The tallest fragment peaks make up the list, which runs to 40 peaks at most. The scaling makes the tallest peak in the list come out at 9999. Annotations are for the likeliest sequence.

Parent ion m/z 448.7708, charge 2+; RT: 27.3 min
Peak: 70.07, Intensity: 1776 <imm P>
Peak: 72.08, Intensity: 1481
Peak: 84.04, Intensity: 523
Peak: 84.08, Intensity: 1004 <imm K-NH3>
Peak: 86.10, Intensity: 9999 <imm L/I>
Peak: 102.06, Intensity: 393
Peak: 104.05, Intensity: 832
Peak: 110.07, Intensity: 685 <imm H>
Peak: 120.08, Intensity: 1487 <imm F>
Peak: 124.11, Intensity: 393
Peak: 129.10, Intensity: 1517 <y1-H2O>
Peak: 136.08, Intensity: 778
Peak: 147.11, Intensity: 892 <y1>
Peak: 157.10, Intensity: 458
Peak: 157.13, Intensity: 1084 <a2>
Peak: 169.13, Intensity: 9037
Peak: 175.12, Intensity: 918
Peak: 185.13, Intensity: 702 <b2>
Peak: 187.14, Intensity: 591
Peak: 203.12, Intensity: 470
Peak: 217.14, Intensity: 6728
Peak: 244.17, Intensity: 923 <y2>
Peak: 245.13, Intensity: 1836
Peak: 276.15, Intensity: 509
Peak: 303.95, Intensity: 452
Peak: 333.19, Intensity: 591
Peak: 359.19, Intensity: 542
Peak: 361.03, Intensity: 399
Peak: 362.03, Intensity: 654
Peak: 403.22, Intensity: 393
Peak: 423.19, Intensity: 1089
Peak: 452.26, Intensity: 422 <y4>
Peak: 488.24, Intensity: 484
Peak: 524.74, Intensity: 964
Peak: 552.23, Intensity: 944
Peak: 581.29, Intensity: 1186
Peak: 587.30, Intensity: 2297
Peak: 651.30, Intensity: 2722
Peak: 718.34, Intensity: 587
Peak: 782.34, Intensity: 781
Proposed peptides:
* LAFIAHPK 0.99
PTMs: none; Formula: C44H69N11O9; Measured neutral mass: 895.527 Da
Probable co-eluting peptide: LMVEM(ox)EK (2+, m/z 448.22): 245.13 b2, 276.15 y2, 423.19 y3, 552.23 y4, 651.30 y5, 782.34 y6

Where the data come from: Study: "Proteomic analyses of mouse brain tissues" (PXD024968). The origin of the sample is Mus musculus. Proteolysis was carried out with trypsin. The instrument was Q Exactive HF, and the fragmentation method was HCD.